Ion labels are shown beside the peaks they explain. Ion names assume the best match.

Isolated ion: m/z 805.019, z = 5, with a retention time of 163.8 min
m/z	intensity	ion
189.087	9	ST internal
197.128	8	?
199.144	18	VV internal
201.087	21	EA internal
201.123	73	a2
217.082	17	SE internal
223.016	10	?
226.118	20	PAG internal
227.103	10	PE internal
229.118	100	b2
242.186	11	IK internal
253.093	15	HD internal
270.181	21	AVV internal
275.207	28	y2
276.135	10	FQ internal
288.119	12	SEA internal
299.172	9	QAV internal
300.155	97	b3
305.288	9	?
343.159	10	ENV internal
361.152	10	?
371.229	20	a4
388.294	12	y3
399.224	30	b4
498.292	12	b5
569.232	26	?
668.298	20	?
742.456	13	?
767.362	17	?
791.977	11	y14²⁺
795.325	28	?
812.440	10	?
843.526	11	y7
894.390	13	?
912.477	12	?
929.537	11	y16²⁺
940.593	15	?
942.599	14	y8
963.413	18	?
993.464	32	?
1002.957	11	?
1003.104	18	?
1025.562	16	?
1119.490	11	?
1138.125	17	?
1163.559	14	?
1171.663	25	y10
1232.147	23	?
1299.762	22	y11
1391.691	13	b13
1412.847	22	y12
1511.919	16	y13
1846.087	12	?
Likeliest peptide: VEAVVVSTQHDPEPAGMSEAEFQAVIKNDVIENVIKK
Estimated probability: 0.90
Next best: none in contention
Elemental formula: C176H286N46O59S; Monoisotopic mass: 4020.0514 Da; Intensity explained: 66%; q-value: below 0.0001; Protein: S-adenosylmethionine synthase (metK, Q8KEG7); Location: 190-226; Species: Chlorobaculum tepidum; Precursor neutral mass: 4020.059 Da

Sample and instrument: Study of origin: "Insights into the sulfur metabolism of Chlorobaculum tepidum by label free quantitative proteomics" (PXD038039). Origin (species): Chlorobaculum tepidum TLS. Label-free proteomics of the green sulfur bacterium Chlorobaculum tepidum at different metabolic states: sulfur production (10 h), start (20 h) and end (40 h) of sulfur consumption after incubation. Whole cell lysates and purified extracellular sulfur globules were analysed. Sample conditions: material: whole cell lysate; time: 40 hours post incubation. The digesting enzyme was trypsin. Fragmented using HCD.